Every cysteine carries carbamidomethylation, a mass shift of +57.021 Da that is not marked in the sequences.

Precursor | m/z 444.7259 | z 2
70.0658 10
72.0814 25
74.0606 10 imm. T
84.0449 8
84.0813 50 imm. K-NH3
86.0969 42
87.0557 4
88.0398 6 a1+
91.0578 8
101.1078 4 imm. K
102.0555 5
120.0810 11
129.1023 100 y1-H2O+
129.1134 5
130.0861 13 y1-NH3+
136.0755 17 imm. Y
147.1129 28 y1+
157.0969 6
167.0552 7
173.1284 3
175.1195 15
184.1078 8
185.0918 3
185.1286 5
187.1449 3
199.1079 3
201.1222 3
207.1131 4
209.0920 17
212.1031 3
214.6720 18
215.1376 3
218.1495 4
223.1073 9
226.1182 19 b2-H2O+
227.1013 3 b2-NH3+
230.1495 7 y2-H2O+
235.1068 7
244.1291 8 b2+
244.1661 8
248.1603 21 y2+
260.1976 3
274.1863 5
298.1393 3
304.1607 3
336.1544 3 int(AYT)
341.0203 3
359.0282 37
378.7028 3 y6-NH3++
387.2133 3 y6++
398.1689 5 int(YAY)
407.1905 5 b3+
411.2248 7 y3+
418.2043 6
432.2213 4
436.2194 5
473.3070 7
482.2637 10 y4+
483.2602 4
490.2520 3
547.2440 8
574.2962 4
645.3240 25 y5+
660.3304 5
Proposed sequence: DKYAYTK [0.99]
Calculated monoisotopic mass: 887.4389 Da
Mass error: -1.8 ppm
Matched intensity: 50%
Cleavages seen: 6 of 6
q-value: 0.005
Species: Homo sapiens
Precursor neutral mass: 887.437 Da
Residues whose order the peaks leave open: none

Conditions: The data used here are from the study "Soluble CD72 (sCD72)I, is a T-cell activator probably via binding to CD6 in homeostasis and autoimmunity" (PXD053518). The sample was prepared from Homo sapiens. Conditions of this sample: material: activated CD4+ T cells; clinical group: healthy; extract: anti-V5 immunoprecipitation, in-gel tryptic digest. Digestion was done with trypsin. Acquisition details: instrument Q Exactive HF, fragmentation HCD.